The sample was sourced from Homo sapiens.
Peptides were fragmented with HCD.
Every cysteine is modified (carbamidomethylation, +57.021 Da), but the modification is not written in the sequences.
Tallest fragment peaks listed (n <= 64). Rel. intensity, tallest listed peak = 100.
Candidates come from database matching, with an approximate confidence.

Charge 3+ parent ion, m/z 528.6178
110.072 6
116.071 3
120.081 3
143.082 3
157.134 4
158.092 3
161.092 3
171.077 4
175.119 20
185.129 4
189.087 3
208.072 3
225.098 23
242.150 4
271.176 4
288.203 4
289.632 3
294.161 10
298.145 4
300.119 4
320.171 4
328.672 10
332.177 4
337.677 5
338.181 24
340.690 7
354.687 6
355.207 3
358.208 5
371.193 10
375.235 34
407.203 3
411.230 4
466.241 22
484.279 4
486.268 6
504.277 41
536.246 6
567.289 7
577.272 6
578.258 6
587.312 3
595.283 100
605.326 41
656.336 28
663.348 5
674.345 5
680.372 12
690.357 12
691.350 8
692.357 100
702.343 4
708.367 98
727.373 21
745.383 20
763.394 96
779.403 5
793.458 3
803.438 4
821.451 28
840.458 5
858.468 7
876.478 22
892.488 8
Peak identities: 110.072 H immonium, 157.134 internal LA-CO, 158.092 y1-NH3, 161.092 internal ST-CO, 171.077 internal ST-H2O, 175.119 y1, 185.129 internal LA, 189.087 internal ST, 225.098 b2, 242.150 internal LQ, 271.176 y2-NH3, 288.203 y2, 289.632 b5-NH3++, 294.161 y5-H2O++, 298.145 b5++, 320.171 b3-H2O, 337.677 y6-H2O++, 338.181 b3, 354.687 b6++, 358.208 y3-NH3, 371.193 internal LQE, 375.235 y3, 411.230 b7++, 466.241 b4, 484.279 internal LQEL, 486.268 y4-H2O, 504.277 y4, 567.289 a5, 577.272 b5-H2O, 578.258 b5-NH3, 587.312 y5-H2O, 595.283 b5, 605.326 y5, 674.345 y6-H2O, 680.372 y12++, 690.357 b6-H2O, 692.357 y6, 708.367 b6, 745.383 y7-H2O, 763.394 y7, 793.458 a7, 803.438 b7-H2O, 821.451 b7, 858.468 y8-H2O, 876.478 y8, 892.488 b8
Peptide: SHLQELLASTESIR 0.99
Modified residues: none; Elemental formula: C67H114N20O24; Precursor mass error: +0.1 ppm; Share of listed intensity explained: 87%; Backbone bonds with an ion: 12 of 13; Protein: Interferon-inducible GTPase 5 (IRGC, Q6NXR0); Protein's organism: Homo sapiens; Observed mass: 1582.832 Da